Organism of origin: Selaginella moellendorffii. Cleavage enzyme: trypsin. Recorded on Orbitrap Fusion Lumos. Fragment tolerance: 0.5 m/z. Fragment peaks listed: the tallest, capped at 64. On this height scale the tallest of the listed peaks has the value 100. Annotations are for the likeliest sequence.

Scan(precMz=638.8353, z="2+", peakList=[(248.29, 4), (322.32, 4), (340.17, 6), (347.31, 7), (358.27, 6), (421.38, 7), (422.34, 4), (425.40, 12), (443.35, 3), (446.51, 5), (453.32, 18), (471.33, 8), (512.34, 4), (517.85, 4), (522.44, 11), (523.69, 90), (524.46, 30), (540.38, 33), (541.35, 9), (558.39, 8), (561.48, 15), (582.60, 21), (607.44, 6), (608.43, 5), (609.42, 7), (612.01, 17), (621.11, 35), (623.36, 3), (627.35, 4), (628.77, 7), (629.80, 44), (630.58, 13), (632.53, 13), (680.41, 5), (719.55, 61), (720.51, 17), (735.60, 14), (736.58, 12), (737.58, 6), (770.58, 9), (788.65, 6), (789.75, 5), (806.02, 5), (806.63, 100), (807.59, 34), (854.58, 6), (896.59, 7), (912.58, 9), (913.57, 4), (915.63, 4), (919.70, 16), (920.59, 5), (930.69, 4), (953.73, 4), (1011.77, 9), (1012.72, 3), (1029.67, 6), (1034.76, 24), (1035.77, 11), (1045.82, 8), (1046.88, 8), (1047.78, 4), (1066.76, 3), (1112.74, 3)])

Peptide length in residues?
It has 12 residues.

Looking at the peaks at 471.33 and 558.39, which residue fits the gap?
With a residue mass of 87.03, serine (S) matches the gap of 87.06.

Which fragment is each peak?
248.29 [y2], 347.31 [y3], 446.51 [y4], 561.48 [y5], 632.53 [y6], 719.55 [y7], 806.63 [y8], 919.70 [y9], 1034.76 [y10], 358.27 [b3], 471.33 [b4], 558.39 [b5], 930.69 [b9], 1029.67 [b10], 788.65 [y8-H2O], 453.32 [b4-H2O], 540.38 [b5-H2O], 627.35 [b6-H2O], 912.58 [b9-H2O], 1112.74 [b11-H2O], 443.35 [a4], 629.80 [p-H2O(2+)], 541.35 [b5-H2O isotope], 720.51 [y7 isotope], 807.59 [y8 isotope], 913.57 [b9-H2O isotope], 920.59 [y9 isotope], 1035.77 [y10 isotope]

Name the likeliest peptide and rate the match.
ELDLSSADVVTK, confident, 99%

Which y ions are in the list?
y2, y3, y4, y5, y6, y7, y8, y9 and y10.